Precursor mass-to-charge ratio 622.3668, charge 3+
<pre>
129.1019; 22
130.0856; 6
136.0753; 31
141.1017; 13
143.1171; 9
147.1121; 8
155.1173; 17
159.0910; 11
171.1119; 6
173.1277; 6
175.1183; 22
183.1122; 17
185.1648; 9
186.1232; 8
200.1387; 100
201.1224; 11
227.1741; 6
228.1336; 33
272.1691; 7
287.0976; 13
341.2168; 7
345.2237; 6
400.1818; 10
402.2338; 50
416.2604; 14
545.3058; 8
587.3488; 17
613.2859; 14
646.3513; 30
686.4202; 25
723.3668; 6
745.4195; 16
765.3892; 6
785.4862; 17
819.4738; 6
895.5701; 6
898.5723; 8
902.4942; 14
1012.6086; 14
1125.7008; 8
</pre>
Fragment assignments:
a2	200.1387
y4	402.2338
b2	228.1336
y7	686.4202
y1-18	129.1019
y8	785.4862
y6	587.3488
y10	1012.6086
int(GND)	287.0976
int(LGND)	400.1818
int(LG-28)	143.1171
y11	1125.7008
y9	898.5723
int(GK)	186.1232
y1	147.1121
b3	341.2168
b7-17	723.3668
y16^2+	819.4738
int(LG)	171.1119
int(IL)	227.1741
y1-17	130.0856
Peptide: NILGNDLLNLVVGKPGTK
Probability: 99%
Mods: none
Chemical formula: C83H145N23O25
Monoisotopic mass: 1864.0782 Da
Cleavages seen: 10 of 17
Protein match: L-galactono-1,4-lactone dehydrogenase (PHATRDRAFT_23292, B7GAW2)
Location: 555-572
Protein's organism: Phaeodactylum tricornutum
Measured neutral mass: 1864.079 Da

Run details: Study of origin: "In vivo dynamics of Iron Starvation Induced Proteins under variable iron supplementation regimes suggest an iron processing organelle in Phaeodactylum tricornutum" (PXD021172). Sample origin: Phaeodactylum tricornutum. Conditions of this sample: material: cells. The sample was digested using trypsin. Instrument for these spectra: Q Exactive Plus.